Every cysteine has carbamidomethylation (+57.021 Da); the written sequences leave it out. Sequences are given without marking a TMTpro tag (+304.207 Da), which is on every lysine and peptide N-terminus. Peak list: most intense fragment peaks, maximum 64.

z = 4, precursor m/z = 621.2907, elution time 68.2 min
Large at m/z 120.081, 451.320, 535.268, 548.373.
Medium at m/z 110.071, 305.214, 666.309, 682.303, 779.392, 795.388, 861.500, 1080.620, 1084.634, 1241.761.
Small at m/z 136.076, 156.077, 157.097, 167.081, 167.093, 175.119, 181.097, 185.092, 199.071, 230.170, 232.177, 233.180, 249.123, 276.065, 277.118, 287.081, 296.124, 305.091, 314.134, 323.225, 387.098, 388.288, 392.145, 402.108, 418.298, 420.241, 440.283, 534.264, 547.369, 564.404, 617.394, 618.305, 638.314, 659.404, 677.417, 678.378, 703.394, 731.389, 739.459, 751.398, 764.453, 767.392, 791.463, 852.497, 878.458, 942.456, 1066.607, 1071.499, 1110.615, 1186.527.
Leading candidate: DDM(ox)IFEDCGSMPSEPK
Est. probability: 0.99
Mods: oxidation on M3
Calculated monoisotopic mass: 2481.1359 Da
Precursor mass error: -0.9 ppm
Share of listed intensity explained: 62%
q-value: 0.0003
Protein match: Sodium/potassium-transporting ATPase subunit beta-1 (Atp1b1, P07340)
Protein's organism: Rattus norvegicus
Observed mass: 2481.134 Da
Order taken from the database: C8-M11
Assigned peaks: 548.37: y2; 120.08: imm. F; 535.27: b2; 451.32: y1; 682.30: b3; 795.39: b4; 305.21: cleaved tag; 861.50: y5; 167.08: int(PS-H2O); 618.31: b3-CH4SO; 767.39: a4; 764.45: y4; 420.24: b1; 296.12: int(PSE-H2O); 731.39: b4-CH4SO; 277.12: int(FE); 942.46: b5; 287.08: int(CGS-H2O); 659.40: y3-H2O; 185.09: int(PS); 157.10: int(PS-CO); 276.07: int(DC); 392.15: int(FED); 677.42: y3; 305.09: int(CGS); 314.13: int(PSE); 249.12: int(FE-CO); 878.46: b5-CH4SO; 1071.50: b6; 1186.53: b7

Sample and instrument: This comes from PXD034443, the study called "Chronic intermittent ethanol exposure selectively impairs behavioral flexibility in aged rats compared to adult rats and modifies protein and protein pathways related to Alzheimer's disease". Sample origin: Rattus norvegicus. Recorded for this sample: material: hippocampus; time: aged (70 weeks old at start); tmt mix: ethanol gavage and water gavage rats; fraction: 11. The proteins underwent trypsin digestion. Instrument for these spectra: Q Exactive HF.